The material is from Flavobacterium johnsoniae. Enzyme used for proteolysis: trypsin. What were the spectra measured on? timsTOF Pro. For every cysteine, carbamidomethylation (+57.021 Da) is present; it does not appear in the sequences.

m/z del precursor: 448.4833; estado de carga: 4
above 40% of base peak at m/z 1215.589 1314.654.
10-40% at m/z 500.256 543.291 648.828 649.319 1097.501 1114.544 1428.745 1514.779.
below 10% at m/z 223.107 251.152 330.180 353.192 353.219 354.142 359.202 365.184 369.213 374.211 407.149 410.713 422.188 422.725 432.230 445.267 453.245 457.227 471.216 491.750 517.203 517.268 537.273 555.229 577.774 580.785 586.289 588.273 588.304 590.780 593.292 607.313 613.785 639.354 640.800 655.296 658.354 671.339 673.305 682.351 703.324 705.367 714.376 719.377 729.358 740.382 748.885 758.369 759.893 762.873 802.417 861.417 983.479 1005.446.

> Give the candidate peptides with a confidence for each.
IYSIVTDHYRPSPSR, firm, 99%

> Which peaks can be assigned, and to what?
y11	1314.654
y10	1215.589
y8²⁺	500.256
y9-NH3	1097.501
y13	1514.779
y5	543.291
y11-NH3²⁺	649.319
y11-H2O²⁺	648.828
y9	1114.544
y12²⁺	714.376
internal TDHY	517.203
y12-H2O²⁺	705.367
y8-NH3²⁺	491.750
y13-H2O²⁺	748.885
internal TDH	354.142
y3	359.202
y7-H2O²⁺	422.725

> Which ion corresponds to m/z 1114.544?
What appears at m/z 1114.544 is y9, namely the last 9 residues (DHYRPSPSR), charge 1+.

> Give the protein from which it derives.
GTP pyrophosphokinase (SAMN05444388_10639, A0A1M5PTW2), residues 295 to 309 (not unique: other genes encoding it, 1).

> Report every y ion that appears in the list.
y3, y5, y8, y9, y10, y11, y12 and y13.

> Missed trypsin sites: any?
No.